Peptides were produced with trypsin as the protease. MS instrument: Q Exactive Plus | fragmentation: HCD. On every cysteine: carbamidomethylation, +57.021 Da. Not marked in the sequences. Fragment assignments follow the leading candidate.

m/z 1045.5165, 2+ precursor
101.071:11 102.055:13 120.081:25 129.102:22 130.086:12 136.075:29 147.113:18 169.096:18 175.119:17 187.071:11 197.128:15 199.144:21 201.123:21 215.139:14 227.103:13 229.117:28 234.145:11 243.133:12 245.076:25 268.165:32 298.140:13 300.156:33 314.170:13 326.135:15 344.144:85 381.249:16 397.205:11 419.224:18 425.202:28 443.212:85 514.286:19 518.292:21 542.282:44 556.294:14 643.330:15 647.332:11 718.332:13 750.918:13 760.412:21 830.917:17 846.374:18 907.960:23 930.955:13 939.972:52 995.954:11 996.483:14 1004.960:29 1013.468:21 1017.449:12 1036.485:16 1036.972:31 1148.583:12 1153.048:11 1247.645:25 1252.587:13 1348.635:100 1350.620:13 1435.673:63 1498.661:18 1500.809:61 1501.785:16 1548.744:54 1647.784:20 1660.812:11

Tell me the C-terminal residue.
K, lysine.

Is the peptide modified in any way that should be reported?
None to report.

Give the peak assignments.
1348.64  y12+
344.14  b3+
443.21  b4+
1435.67  y13+
1548.74  y14+
542.28  b5+
425.20  b4-H2O+
229.12  int DL
245.08  b2+
120.08  imm. F
129.10  y1-H2O+
518.29  y5+
199.14  int VV
201.12  int LS
760.41  y7+
514.29  a5+
419.22  y4+
147.11  y1+
326.14  b3-H2O+
215.14  int LE-CO
102.06  a1+
718.33  y13++
314.17  int DVV
243.13  int LE
130.09  y1-NH3+
234.15  y2+
647.33  y6+
101.07  imm. Q

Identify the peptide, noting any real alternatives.
EDVVVLSPDNFDLEVGQSK, 0.99

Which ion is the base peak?
For m/z 1348.635, the assignment is y12+: the last 12 residues (PDNFDLEVGQSK), charge 1+.

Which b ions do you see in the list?
b2, b3, b4 and b5.

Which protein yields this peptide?
protein disulfide-isomerase (AXG93_763s1270, A0A176WRD3), residues 27 to 45.